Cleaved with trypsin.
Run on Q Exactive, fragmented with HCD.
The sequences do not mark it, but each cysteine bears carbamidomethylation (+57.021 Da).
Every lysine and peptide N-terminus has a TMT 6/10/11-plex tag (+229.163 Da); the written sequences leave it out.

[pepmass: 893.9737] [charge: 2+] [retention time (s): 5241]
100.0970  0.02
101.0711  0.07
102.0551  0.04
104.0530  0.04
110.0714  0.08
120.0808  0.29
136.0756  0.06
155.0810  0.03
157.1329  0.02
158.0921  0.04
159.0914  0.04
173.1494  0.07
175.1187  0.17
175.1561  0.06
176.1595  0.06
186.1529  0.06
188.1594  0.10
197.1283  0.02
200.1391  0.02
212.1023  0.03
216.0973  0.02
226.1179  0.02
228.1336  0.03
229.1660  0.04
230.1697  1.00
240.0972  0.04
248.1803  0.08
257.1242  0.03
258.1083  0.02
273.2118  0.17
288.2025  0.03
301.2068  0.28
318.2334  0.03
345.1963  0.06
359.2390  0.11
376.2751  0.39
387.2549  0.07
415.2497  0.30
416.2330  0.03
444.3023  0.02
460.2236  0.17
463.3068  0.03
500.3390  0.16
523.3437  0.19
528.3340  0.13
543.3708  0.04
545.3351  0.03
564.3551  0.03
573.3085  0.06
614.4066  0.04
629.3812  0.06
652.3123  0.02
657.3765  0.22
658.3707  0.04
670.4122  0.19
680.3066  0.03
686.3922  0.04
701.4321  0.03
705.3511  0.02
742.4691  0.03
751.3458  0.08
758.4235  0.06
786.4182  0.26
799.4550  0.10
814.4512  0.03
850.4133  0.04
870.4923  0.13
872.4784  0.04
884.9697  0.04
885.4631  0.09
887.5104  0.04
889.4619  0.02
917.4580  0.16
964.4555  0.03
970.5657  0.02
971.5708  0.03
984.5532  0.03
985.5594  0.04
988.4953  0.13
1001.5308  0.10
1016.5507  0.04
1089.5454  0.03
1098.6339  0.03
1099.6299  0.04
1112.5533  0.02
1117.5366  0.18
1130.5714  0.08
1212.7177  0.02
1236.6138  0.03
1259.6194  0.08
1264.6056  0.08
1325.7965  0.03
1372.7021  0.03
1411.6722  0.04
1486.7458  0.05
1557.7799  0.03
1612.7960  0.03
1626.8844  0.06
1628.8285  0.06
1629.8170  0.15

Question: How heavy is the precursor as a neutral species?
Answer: 1785.933 Da, obtained as 2 × (m/z − 1.00728).

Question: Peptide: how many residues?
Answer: It contains 11 residues.

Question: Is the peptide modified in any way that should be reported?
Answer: No modification to report.

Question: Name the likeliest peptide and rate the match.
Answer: {"ANLEEMAEFFK": "almost certain"}

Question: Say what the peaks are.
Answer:
102.0551 → immonium E
104.0530 → immonium M
120.0808 → immonium F
200.1391 → NL-CO internal
228.1336 → NL internal
230.1697 → intact tag
273.2118 → a1+
301.2068 → b1+
376.2751 → y1+
387.2549 → a2+
415.2497 → b2+
500.3390 → a3+
523.3437 → y2+
528.3340 → b3+
629.3812 → a4+
657.3765 → b4+
670.4122 → y3+
758.4235 → a5+
786.4182 → b5+
799.4550 → y4+
870.4923 → y5+
884.9697 → precursor-H2O++
885.4631 → precursor-NH3++
889.4619 → a6+
917.4580 → b6+
988.4953 → b7+
1001.5308 → y6+
1089.5454 → a8+
1112.5533 → y7-H2O+
1117.5366 → b8+
1130.5714 → y7+
1236.6138 → a9+
1259.6194 → y8+
1264.6056 → b9+
1372.7021 → y9+
1411.6722 → b10+
1486.7458 → y10+